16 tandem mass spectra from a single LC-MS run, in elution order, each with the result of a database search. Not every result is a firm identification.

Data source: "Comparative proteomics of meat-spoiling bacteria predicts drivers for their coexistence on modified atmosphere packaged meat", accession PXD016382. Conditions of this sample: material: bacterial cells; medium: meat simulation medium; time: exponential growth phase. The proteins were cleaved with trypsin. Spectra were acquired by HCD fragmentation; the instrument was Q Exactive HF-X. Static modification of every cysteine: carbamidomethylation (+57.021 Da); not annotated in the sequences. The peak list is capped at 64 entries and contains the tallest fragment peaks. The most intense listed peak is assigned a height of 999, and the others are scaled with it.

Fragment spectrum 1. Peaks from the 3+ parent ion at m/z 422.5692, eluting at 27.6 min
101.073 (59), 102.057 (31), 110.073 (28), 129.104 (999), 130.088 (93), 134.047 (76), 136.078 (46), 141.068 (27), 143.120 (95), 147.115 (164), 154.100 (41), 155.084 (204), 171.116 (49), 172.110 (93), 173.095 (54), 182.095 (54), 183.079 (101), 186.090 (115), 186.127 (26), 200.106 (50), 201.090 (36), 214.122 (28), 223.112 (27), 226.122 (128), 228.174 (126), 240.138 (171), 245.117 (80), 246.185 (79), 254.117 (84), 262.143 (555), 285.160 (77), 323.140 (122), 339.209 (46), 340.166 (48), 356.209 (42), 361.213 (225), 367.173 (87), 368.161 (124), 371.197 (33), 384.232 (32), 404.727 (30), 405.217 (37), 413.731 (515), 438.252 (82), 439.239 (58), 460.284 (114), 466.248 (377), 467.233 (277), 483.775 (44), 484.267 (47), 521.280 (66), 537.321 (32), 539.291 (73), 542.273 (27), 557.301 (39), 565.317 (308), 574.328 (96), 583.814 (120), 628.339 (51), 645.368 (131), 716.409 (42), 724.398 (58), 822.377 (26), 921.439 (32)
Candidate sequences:
1. VAENKDTYVVK, 0.90
Peak annotations:
y1 +K: 147.115
y2 +V: 246.185
y6: 724.398
y8^2 +NK: 483.775
y10^2 +AE: 583.814
b2 +VA: 171.116
b8: 921.439
y1-H2O: 129.104
y1-NH3: 130.088
y2-H2O: 228.174
y9-H2O^2: 539.291
a2: 143.120
E immonium: 102.057
Y immonium: 136.078

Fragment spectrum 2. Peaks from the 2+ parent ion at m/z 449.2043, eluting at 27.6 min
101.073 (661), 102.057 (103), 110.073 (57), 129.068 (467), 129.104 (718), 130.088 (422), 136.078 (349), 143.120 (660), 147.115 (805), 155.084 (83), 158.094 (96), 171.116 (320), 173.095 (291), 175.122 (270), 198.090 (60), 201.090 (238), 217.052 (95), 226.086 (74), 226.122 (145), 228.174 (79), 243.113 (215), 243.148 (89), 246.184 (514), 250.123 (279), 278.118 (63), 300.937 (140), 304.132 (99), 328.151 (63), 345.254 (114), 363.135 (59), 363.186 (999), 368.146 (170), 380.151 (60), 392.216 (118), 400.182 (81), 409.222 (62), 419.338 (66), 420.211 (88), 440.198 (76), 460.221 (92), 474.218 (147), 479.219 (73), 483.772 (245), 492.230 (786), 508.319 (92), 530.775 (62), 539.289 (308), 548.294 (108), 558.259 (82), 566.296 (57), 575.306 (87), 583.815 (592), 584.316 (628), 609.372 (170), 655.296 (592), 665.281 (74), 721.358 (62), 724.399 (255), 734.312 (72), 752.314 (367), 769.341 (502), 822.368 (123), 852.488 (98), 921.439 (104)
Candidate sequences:
1. GANYEGMR, 0.99
Peak annotations:
y1 +R: 175.122
y3 +GM: 363.186
y4 +E: 492.230
y5 +Y: 655.296
y5^2: 328.151
y6 +N: 769.341
b2 +GA: 129.068
b3 +N: 243.113
y1-NH3: 158.094
y4-H2O: 474.218
y6-NH3: 752.314
y7-H2O: 822.368
b3-NH3: 226.086
a2: 101.073
precursor-H2O^2: 440.198
E immonium: 102.057
Y immonium: 136.078

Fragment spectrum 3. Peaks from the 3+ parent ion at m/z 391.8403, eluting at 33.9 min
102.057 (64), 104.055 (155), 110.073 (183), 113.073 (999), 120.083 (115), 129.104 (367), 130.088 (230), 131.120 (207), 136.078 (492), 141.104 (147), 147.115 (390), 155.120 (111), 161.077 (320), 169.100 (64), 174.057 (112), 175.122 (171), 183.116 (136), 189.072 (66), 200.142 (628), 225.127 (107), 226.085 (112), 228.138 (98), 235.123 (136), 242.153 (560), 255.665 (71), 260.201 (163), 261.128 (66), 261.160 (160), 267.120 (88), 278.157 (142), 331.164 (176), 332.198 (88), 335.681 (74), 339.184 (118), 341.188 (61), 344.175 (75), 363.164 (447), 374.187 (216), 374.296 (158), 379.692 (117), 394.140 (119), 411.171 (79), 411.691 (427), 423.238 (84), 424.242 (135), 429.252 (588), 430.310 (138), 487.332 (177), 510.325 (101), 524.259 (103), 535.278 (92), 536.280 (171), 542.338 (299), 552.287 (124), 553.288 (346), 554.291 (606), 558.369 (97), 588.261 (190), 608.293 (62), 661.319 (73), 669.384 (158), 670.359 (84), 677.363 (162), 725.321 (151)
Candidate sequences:
1. GMYPHYM[Oxidation]MK, 0.95
Peak annotations:
y1 +K: 147.115
y2 +M: 278.157
y4 +YM[Oxidation]: 588.261
y5 +H: 725.321
y5^2: 363.164
y6^2 +P: 411.691
b2 +GM: 189.072
y1-H2O: 129.104
y1-NH3: 130.088
y2-NH3: 261.128
y4-CH4SO: 524.259
y5-CH4SO: 661.319
y5-CH4SO^2: 331.164
y6-CH4SO^2: 379.692
a2: 161.077
M immonium: 104.055
H immonium: 110.073
Y immonium: 136.078

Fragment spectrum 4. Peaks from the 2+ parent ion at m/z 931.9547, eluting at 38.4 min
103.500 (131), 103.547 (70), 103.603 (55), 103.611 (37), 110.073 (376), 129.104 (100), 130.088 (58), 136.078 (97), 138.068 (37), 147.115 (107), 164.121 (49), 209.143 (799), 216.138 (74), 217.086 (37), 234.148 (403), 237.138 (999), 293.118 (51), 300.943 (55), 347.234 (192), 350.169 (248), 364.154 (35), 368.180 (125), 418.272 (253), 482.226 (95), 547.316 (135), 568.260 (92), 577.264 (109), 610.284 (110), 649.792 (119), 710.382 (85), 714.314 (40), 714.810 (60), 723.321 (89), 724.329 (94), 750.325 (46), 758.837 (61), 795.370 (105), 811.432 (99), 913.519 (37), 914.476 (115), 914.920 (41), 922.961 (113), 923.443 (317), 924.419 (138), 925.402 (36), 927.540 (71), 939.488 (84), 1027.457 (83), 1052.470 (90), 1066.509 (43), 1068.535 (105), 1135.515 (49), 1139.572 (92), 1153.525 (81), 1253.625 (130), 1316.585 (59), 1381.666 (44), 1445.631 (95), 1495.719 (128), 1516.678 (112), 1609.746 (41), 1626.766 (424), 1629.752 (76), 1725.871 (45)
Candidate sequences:
1. HVMNQNAEQTYEALSK, 0.99
Peak annotations:
y1 +K: 147.115
y2 +S: 234.148
y3 +L: 347.234
y4 +A: 418.272
y5 +E: 547.316
y6 +Y: 710.382
y7 +T: 811.432
y8 +Q: 939.488
y9 +E: 1068.535
y10 +A: 1139.572
y11 +N: 1253.625
y12 +Q: 1381.666
y13 +N: 1495.719
y14 +M: 1626.766
b2 +HV: 237.138
b3 +M: 368.180
b4 +N: 482.226
b5 +Q: 610.284
b6 +N: 724.329
b7 +A: 795.370
b8 +E: 924.419
b9 +Q: 1052.470
b10 +T: 1153.525
b10^2: 577.264
b11 +Y: 1316.585
b12 +E: 1445.631
b12^2: 723.321
b13 +A: 1516.678
b13^2: 758.837
b14 +L: 1629.752
y1-H2O: 129.104
y1-NH3: 130.088
y2-H2O: 216.138
y14-NH3: 1609.746
b3-H2O: 350.169
b10-H2O: 1135.515
b10-H2O^2: 568.260
b11-H2O^2: 649.792
b12-H2O^2: 714.314
b12-NH3^2: 714.810
b13-NH3^2: 750.325
a2: 209.143
precursor-NH3^2: 923.443
internal YE: 293.118
internal YEA: 364.154
H immonium: 110.073
Y immonium: 136.078

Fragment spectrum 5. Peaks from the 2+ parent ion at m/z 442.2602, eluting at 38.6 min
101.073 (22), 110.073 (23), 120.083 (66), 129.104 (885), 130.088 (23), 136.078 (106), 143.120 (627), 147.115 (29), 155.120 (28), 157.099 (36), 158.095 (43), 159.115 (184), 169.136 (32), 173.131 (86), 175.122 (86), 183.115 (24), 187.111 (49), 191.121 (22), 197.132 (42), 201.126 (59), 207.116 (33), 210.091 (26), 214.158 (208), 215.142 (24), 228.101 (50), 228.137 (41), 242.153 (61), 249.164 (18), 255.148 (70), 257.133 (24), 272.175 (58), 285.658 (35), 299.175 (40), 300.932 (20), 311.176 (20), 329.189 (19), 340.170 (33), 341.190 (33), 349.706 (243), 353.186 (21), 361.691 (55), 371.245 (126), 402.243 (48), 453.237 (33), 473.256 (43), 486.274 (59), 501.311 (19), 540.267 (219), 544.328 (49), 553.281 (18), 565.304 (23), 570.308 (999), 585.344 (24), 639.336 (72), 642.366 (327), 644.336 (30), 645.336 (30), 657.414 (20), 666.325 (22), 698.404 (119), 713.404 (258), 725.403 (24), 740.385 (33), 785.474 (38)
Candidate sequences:
1. K[Acetyl]QVNQPK, 0.80
2. [Acetyl]-KQVNQPK, 0.15
The peaks do not settle the modification site.
Peak annotations for the leading candidate:
y1 +K: 147.115
y4 +NQP: 486.274
y5 +V: 585.344
y6 +Q: 713.404
b2 +K[Acetyl]Q: 299.175
y1-H2O: 129.104
y1-NH3: 130.088
a1: 143.120
Q immonium: 101.073

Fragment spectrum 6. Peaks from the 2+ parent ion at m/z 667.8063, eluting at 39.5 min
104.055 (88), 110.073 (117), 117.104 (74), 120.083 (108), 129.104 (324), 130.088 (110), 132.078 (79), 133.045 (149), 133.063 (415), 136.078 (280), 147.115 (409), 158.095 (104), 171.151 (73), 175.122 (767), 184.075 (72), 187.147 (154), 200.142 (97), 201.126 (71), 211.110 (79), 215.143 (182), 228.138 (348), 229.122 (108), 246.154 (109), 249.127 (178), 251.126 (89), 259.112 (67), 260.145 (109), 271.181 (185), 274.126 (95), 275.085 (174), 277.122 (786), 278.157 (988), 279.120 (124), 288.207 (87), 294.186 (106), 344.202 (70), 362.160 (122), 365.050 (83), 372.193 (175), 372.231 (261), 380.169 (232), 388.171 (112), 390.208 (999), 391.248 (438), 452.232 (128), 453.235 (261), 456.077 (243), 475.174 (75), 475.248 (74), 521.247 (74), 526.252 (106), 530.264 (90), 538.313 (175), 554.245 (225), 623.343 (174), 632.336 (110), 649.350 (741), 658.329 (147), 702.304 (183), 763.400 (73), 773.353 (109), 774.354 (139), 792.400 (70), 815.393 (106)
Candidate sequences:
1. VQTEEDINCLN, 0.90
Peak annotations:
y1 +N: 133.063
b2 +VQ: 228.138
b6: 702.304
b7 +I: 815.393
y2-NH3: 229.122
b2-NH3: 211.110
a2: 200.142

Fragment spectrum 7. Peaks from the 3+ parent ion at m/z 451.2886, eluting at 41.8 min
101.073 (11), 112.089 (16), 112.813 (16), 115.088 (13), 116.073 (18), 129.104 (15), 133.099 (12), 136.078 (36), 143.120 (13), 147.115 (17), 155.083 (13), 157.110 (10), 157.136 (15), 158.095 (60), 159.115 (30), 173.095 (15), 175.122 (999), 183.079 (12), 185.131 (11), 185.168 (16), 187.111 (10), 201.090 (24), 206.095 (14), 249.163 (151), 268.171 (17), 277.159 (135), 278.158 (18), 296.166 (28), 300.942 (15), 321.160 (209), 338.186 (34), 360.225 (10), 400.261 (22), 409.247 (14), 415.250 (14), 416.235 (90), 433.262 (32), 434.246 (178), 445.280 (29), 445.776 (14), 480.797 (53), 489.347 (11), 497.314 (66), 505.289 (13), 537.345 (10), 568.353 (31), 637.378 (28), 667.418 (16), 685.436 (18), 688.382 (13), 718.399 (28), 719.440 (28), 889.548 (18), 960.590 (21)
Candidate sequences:
1. KTLLTQVAPPGVK, 0.90
Peak annotations:
y1 +K: 147.115
y4 +PGV: 400.261
y5 +P: 497.314
y5^2: 249.163
y6 +A: 568.353
y7 +V: 667.418
b6: 685.436
y1-H2O: 129.104
precursor-H2O^3: 445.280
Q immonium: 101.073

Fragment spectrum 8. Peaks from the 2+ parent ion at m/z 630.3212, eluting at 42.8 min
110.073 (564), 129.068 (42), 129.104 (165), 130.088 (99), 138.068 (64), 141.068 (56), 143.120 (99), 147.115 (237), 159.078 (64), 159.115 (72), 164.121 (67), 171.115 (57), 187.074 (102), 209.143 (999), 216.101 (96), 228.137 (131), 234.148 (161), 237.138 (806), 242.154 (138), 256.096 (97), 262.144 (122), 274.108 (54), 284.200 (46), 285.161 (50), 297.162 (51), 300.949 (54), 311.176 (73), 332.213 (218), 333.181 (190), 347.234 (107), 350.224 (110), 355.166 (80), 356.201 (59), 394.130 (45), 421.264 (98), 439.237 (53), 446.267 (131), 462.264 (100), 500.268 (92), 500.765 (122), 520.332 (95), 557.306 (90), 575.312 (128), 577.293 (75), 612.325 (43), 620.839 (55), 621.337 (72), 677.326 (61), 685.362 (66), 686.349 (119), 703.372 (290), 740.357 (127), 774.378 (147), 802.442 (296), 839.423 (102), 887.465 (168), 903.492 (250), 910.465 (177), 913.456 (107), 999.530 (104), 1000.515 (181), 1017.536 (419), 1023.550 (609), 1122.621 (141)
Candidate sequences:
1. GESVIYDSYVK, 0.90
Peak annotations:
y1 +K: 147.115
y6: 774.378
y7 +I: 887.465
b2 +GE: 187.074
b3 +S: 274.108
y1-H2O: 129.104
y1-NH3: 130.088
b3-H2O: 256.096
b4-H2O: 355.166
a2: 159.078
Likely co-fragmented peptide: HVLAVYDDLSK (2+), giving y2 234.148, b2 237.138, y3 347.234, b3 350.224, b4 421.264, y4 462.264, b5 520.332, y5 577.293, y6 740.357, y7 839.423, y8 910.465, b8 913.456, y9 1023.550, y10 1122.621

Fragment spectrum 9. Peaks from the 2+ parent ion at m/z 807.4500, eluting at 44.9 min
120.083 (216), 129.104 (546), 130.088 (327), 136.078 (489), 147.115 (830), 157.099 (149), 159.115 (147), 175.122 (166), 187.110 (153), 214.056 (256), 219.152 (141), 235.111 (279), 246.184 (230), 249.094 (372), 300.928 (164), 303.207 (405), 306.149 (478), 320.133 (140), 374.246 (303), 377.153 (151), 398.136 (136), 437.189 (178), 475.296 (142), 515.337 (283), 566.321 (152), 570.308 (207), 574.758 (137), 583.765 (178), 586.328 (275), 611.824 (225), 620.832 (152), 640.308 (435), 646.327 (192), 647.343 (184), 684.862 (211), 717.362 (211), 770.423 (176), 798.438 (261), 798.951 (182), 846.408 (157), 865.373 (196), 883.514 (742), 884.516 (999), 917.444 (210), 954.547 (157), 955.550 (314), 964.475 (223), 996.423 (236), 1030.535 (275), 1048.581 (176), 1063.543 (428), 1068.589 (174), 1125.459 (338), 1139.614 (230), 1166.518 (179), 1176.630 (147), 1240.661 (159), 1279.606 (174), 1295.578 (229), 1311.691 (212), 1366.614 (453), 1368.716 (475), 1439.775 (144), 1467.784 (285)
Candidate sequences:
1. FVYRPEYLATAGVK, 0.90
Peak annotations:
y1 +K: 147.115
y2 +V: 246.184
y3 +G: 303.207
y4 +A: 374.246
y5 +T: 475.296
y10: 1048.581
b4: 566.321
b9: 1139.614
b9^2: 570.308
b10 +T: 1240.661
b10^2: 620.832
b11 +A: 1311.691
b12 +G: 1368.716
b12^2: 684.862
b13 +V: 1467.784
y1-H2O: 129.104
y1-NH3: 130.088
b10-H2O^2: 611.824
b11-H2O^2: 647.343
a2: 219.152
precursor-H2O^2: 798.438
F immonium: 120.083
Y immonium: 136.078
Likely co-fragmented peptide: TM[Oxidation]AGLEMTEEMAER (2+), giving y1 175.122, b2 249.094, b3 320.133, b4 377.153, y8 996.423, y11 1295.578, y12 1366.614

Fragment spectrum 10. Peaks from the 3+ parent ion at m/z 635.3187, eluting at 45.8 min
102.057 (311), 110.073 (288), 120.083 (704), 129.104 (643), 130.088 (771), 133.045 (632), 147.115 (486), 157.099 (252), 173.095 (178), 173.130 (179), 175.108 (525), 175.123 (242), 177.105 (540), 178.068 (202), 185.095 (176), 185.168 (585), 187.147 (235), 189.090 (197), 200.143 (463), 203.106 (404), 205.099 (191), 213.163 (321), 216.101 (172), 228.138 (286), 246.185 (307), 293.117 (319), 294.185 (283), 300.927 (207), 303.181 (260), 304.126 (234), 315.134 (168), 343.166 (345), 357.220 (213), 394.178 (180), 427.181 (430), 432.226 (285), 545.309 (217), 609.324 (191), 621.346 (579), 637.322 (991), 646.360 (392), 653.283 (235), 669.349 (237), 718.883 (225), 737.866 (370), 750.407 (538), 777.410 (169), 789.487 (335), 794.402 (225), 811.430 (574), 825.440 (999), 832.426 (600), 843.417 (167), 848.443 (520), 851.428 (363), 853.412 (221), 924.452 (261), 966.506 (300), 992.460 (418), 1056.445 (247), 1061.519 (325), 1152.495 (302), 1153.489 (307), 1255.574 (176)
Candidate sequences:
1. TTNINEAVHYEAWEVK, 0.90
Peak annotations:
y1 +K: 147.115
y2 +V: 246.185
y7: 924.452
y8 +H: 1061.519
y12^2: 737.866
y13^2 +I: 794.402
y14^2 +N: 851.428
b2 +TT: 203.106
y1-H2O: 129.104
y1-NH3: 130.088
y3-H2O: 357.220
b2-H2O: 185.095
b11-NH3: 1255.574
a2: 175.108
internal NEA: 315.134
E immonium: 102.057
H immonium: 110.073

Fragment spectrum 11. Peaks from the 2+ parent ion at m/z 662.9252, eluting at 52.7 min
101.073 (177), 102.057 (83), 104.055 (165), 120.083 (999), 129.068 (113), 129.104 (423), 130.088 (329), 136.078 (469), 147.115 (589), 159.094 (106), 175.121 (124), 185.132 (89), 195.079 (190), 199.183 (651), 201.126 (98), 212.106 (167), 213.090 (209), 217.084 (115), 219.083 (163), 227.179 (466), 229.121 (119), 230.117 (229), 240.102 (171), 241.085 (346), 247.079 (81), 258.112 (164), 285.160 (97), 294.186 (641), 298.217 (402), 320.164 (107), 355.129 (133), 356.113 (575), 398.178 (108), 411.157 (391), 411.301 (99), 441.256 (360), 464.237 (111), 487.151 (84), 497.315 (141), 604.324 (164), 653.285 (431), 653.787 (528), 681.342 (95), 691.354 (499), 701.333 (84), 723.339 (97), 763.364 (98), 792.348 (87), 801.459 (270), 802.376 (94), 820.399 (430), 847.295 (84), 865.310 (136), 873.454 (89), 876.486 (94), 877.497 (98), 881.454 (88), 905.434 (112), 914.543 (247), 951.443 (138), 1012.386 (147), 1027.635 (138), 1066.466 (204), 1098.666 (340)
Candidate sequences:
1. IIALIEQQGIVK, 0.90
Peak annotations:
y1 +K: 147.115
y7: 801.459
y8 +I: 914.543
y9 +L: 1027.635
y10 +A: 1098.666
b2 +II: 227.179
b3 +A: 298.217
b4 +L: 411.301
y1-H2O: 129.104
y1-NH3: 130.088
a2: 199.183
Q immonium: 101.073
E immonium: 102.057
Likely co-fragmented peptide: QEDMESYFFK (2+), giving b2 258.112, y2 294.186, y3 441.256, y4 604.324, y5 691.354, y6 820.399, y7 951.443, y8 1066.466

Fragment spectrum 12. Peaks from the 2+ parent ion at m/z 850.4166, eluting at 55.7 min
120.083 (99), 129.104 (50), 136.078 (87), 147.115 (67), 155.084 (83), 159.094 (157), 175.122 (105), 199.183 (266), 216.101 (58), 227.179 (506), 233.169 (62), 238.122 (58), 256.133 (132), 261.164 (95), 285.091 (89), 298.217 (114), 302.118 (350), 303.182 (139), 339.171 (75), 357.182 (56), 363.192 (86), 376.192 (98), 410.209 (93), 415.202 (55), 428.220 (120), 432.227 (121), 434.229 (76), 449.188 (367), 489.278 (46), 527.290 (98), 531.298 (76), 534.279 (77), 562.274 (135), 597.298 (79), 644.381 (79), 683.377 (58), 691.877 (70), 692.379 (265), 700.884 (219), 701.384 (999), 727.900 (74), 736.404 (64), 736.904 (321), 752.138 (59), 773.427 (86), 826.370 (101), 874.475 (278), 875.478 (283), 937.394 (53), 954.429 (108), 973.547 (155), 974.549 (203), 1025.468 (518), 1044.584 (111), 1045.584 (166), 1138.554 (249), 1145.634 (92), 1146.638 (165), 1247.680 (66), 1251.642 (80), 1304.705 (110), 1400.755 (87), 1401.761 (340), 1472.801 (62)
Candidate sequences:
1. WDFLIAQNDYASEK, 0.99
Peak annotations:
y1 +K: 147.115
y3 +SE: 363.192
y4 +A: 434.229
y5 +Y: 597.298
y7 +ND: 826.370
y8 +Q: 954.429
y9 +A: 1025.468
y10 +I: 1138.554
y11 +L: 1251.642
b2 +WD: 302.118
b3 +F: 449.188
b4 +L: 562.274
y1-H2O: 129.104
a4: 534.279
internal DFL: 376.192
internal DFLI: 489.278
F immonium: 120.083
Y immonium: 136.078
W immonium: 159.094
Likely co-fragmented peptide: LLAPGTTAVTELVEQR (2+), giving y1 175.122, b2 227.179, b3 298.217, y2 303.182, y3 432.227, y4 531.298, y5 644.381, y6 773.427, y7 874.475, y8 973.547, y9 1044.584, y10 1145.634, y13 1400.755

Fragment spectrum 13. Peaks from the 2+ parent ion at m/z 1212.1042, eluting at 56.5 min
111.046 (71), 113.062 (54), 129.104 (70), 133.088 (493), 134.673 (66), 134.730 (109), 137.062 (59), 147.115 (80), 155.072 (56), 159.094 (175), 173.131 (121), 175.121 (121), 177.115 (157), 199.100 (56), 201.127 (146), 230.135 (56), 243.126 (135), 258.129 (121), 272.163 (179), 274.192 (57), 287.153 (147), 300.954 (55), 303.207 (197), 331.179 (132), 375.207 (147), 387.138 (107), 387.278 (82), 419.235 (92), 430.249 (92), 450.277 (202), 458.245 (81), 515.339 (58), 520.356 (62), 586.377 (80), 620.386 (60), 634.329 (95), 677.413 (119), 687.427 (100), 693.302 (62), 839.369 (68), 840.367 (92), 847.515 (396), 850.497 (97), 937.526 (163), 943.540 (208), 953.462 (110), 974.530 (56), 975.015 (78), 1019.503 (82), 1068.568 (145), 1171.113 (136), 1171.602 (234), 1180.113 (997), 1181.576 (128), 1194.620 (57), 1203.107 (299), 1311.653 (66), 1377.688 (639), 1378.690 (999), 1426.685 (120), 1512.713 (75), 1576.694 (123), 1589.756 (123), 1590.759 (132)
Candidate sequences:
1. EQM[Oxidation]APNVDRFEQDGLGGLFGVK, 0.60
2. something else, 0.40
Peak annotations:
y1 +K: 147.115
y3 +GV: 303.207
y4 +F: 450.277
y6 +GL: 620.386
y7 +G: 677.413
y9 +GL: 847.515
b13: 1576.694
y1-H2O: 129.104
b3-H2O: 387.138
precursor-H2O^2: 1203.107

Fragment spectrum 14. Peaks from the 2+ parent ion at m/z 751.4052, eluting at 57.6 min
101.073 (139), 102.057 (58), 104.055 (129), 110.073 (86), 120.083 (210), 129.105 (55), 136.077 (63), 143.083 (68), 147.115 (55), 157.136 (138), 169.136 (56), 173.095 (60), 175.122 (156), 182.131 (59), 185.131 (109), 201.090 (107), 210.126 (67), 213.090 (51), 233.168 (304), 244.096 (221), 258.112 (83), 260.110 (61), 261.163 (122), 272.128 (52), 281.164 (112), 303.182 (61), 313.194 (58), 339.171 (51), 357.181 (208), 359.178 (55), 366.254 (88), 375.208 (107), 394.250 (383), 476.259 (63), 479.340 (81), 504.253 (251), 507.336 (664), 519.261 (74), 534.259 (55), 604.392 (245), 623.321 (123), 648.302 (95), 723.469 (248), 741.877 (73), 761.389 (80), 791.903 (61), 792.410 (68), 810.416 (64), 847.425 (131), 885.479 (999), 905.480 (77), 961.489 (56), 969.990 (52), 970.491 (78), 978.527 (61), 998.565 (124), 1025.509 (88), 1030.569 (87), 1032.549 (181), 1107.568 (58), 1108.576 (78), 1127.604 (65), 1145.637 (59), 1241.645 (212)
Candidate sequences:
1. FINEIPEELLER, 0.90
Peak annotations:
y1 +R: 175.122
y7: 885.479
y8 +I: 998.565
y9 +E: 1127.604
y10 +N: 1241.645
b2 +FI: 261.163
b3 +N: 375.208
b4 +E: 504.253
a2: 233.168
a4: 476.259
internal INE-H2O: 339.171
internal INE: 357.181
E immonium: 102.057
F immonium: 120.083
Likely co-fragmented peptide: LAQEVQGNEHISALIESEQR (3+), giving b2 185.131, y2 303.182, b3 313.194, y4 519.261, y5 648.302, y6 761.389, y9 1032.549, y10 1145.637

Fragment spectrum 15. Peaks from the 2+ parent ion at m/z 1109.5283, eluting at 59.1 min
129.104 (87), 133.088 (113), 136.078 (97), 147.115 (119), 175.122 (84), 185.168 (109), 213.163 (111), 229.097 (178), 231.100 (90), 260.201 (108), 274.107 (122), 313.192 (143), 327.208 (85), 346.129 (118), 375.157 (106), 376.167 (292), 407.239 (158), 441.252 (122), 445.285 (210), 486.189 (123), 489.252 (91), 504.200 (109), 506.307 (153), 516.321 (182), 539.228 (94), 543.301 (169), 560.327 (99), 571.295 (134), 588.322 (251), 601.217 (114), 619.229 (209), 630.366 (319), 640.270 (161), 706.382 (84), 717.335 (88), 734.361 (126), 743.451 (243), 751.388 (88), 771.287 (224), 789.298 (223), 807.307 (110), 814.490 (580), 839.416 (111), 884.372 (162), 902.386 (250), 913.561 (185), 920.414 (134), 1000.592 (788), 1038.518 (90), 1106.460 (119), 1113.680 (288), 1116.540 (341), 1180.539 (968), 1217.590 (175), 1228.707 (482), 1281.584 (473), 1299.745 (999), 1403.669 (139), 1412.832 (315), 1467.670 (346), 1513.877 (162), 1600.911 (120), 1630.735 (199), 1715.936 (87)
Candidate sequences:
1. VLNNFYWTPEDMSDVM[Oxidation]LK, 0.99
Peak annotations:
y1 +K: 147.115
y2 +L: 260.201
y3 +M[Oxidation]: 407.239
y4 +V: 506.307
y7 +MSD: 839.416
y10 +PED: 1180.539
y11 +T: 1281.584
y12 +W: 1467.670
y13 +Y: 1630.735
b2 +VL: 213.163
b3 +N: 327.208
b4 +N: 441.252
b5 +F: 588.322
b6 +Y: 751.388
b8 +WT: 1038.518
y1-H2O: 129.104
y10-CH4SO: 1116.540
y11-CH4SO: 1217.590
y12-CH4SO: 1403.669
b5-NH3: 571.295
b6-NH3: 734.361
a2: 185.168
a5: 560.327
internal NNF: 376.167
internal LNNF: 489.252
internal NNFY: 539.228
Y immonium: 136.078
Likely co-fragmented peptide: SGETEDSTIADISVALNAGQIK (2+), giving b3 274.107, b4 375.157, y4 445.285, b5 504.200, y5 516.321, b6 619.229, y6 630.366, y7 743.451, b8 807.307, y8 814.490, y9 913.561, y10 1000.592, b11 1106.460, y11 1113.680, y12 1228.707, y13 1299.745, y14 1412.832, y15 1513.877, y16 1600.911, y17 1715.936

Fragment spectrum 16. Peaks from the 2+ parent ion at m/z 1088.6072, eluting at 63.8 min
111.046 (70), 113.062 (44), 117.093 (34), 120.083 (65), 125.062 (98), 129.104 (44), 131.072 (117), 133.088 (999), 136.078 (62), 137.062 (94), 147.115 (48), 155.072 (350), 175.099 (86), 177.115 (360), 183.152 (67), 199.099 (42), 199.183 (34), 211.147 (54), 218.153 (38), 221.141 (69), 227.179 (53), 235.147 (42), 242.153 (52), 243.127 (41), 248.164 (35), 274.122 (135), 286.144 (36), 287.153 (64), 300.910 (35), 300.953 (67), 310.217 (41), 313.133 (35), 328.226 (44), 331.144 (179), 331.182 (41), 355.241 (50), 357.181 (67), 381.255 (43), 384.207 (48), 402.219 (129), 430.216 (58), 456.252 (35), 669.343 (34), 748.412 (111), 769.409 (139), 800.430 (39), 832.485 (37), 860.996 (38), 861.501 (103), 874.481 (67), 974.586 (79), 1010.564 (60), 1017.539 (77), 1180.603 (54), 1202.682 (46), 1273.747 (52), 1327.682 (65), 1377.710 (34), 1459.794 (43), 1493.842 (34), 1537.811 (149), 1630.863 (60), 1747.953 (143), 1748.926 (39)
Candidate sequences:
1. LLTAFGNGEADILLGTQMIAK, 0.90
Peak annotations:
y1 +K: 147.115
y2 +A: 218.153
y7: 748.412
y8 +L: 861.501
y9 +L: 974.586
y11 +DI: 1202.682
y12 +A: 1273.747
y14 +GE: 1459.794
y16 +GN: 1630.863
b2 +LL: 227.179
b3 +T: 328.226
y1-H2O: 129.104
b3-H2O: 310.217
b4-H2O: 381.255
a2: 199.183
F immonium: 120.083